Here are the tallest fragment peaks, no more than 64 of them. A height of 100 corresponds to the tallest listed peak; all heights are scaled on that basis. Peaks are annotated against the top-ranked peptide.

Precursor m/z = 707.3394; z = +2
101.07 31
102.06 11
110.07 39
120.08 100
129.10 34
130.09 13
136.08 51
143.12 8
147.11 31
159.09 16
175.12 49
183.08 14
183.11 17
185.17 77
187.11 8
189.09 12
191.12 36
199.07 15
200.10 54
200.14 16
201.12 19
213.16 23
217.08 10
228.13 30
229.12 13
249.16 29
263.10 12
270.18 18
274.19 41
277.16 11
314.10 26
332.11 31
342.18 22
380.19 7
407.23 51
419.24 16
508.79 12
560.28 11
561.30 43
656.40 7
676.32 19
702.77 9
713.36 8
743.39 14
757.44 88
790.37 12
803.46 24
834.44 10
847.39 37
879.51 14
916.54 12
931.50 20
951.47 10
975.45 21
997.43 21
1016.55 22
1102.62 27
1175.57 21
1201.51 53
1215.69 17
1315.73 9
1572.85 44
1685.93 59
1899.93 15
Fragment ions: 147.11: y1 | 407.23: y3 | 997.43: y8 | 1201.51: y10 | 213.16: b2 | 270.18: b3 | 129.10: y1-H2O | 130.09: y1-NH3 | 185.17: a2 | 120.08: Imm-F | 136.08: Imm-Y
Best hit: LVGFSDDC[+57.0215]IPYK [90%]
Modifications: carbamidomethylation on C8
Elemental formula: C64H96N14O20S
Theoretical neutral mass: 1412.6646 Da
Share of listed intensity explained: 29%
Cleavages seen: 5 of 11
Organism: Trypanosoma brucei
Order not shown by the fragments: L1-V2, S5-I9, P10-Y11

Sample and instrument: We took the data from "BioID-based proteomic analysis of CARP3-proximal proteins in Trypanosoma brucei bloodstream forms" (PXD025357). The sample analysed here came from Trypanosoma brucei. Recorded for this sample: material: cells; time: bloodstream form. Proteolytic enzyme: trypsin. Which instrument? Q Exactive. These are deconvoluted peaks, so an ion of higher charge, the precursor included, can appear at its 1+ m/z.